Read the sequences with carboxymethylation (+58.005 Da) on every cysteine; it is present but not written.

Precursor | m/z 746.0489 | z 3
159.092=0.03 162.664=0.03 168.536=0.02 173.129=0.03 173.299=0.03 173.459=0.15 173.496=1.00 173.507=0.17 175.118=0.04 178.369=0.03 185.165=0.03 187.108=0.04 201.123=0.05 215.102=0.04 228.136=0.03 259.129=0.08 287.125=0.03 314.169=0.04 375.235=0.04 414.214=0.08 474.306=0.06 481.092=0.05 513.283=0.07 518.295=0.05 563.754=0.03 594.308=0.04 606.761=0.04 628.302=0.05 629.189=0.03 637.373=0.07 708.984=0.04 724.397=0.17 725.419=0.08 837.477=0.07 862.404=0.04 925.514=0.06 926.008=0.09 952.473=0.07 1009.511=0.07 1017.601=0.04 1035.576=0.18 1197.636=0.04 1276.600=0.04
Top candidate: LNWVIVEGECPTLSYVVTR (confidence 99%)
Modified residues: only the fixed ones
Formula: C101H158N24O31S
Calculated mass: 2235.1246 Da
Error: +0.1 ppm
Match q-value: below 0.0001
Peak labels:
159.09	W immonium
175.12	y1
228.14	b2
375.24	y3
414.21	b3
474.31	y4
513.28	b4
518.30	y9++
637.37	y5
724.40	y6
837.48	y7
1035.58	y9

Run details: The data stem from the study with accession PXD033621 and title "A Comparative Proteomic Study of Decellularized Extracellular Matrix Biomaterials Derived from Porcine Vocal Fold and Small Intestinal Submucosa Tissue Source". Sample: Sus scrofa. Conditions of this sample: material: vocal fold; treatment: native (not decellularized). Proteolytic enzyme: trypsin. Instrument used: Orbitrap Fusion.